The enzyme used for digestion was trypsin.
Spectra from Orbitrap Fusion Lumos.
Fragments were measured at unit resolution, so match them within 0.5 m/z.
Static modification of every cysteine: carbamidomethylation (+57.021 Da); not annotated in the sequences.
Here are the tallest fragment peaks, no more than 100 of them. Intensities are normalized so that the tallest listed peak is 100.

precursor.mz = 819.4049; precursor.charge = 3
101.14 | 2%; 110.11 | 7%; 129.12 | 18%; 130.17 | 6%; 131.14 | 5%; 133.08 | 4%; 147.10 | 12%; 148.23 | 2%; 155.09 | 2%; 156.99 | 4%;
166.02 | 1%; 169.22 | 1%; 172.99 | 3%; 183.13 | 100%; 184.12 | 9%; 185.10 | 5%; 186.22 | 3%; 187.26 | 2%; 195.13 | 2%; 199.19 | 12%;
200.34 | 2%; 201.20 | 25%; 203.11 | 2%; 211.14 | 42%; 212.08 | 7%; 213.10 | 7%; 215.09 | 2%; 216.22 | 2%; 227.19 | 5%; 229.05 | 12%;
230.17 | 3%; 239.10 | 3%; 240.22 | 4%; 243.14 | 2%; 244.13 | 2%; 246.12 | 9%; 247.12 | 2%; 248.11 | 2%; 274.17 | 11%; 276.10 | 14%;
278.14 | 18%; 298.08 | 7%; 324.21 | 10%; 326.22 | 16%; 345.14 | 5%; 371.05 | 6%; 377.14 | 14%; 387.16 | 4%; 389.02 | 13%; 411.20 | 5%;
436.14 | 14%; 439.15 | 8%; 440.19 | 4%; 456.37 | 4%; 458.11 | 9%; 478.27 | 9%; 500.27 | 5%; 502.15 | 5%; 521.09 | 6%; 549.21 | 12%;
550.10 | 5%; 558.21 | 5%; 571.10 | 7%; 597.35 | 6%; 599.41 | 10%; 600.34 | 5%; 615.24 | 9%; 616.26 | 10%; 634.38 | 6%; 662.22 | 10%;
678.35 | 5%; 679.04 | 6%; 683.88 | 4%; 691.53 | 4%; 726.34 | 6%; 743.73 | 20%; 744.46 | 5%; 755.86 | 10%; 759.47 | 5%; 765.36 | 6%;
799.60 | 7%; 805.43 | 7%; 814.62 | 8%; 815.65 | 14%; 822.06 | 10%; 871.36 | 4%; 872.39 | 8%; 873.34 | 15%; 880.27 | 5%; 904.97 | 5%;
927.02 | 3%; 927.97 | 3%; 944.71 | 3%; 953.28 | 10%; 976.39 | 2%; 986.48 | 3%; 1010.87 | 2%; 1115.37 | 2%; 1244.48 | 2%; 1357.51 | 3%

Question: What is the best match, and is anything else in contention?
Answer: LDPILCDCILEKNEQHTVMK (confidence 0.99)

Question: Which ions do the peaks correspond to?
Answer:
110.11: H immonium
129.12: y1-H2O
147.10: y1
201.20: a2
211.14: b2-H2O
229.05: b2
278.14: y2
298.08: a3
326.22: b3
377.14: y3
439.15: b4
478.27: y4
597.35: y5-H2O
615.24: y5
679.04: y11 2+
743.73: y18 3+ or y6
815.65: y13 2+
872.39: y7
873.34: y14 2+
953.28: y15 2+
986.48: y8

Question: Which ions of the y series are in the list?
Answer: y1, y2, y3, y4, y5, y7, y8, y11, y13, y14 and y15.

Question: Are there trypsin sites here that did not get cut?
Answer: Yes, 1; the enzyme did not cut after K12.